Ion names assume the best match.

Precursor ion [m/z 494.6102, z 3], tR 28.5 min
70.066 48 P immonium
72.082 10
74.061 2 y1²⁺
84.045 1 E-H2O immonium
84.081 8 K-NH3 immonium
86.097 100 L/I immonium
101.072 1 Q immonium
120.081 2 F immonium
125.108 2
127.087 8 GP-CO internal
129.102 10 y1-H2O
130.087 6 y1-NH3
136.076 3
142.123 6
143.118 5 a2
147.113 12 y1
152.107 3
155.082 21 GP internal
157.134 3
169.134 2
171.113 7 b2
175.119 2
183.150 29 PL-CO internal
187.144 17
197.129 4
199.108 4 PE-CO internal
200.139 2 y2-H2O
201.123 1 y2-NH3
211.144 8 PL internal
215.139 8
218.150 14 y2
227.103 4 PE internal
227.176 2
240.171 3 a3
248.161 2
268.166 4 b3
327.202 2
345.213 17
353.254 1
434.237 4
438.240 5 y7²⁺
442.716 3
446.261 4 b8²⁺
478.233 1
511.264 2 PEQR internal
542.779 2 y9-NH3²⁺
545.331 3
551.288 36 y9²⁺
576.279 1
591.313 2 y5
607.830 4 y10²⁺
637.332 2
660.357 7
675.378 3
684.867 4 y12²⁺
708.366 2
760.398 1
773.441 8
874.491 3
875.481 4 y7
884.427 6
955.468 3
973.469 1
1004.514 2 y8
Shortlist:
1) LGPLPEQRPFEAK (confidence 99%)
Mods: none | Precursor error: +3.3 ppm | Share of listed intensity explained: 73% | Precursor neutral mass: 1480.809 Da

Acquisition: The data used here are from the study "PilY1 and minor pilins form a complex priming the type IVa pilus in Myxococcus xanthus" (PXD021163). The material is from Myxococcus xanthus DK 1622. Sample conditions: strain: DK1622 derivative. Proteolysis: trypsin. Mass spectrometer used: Q Exactive.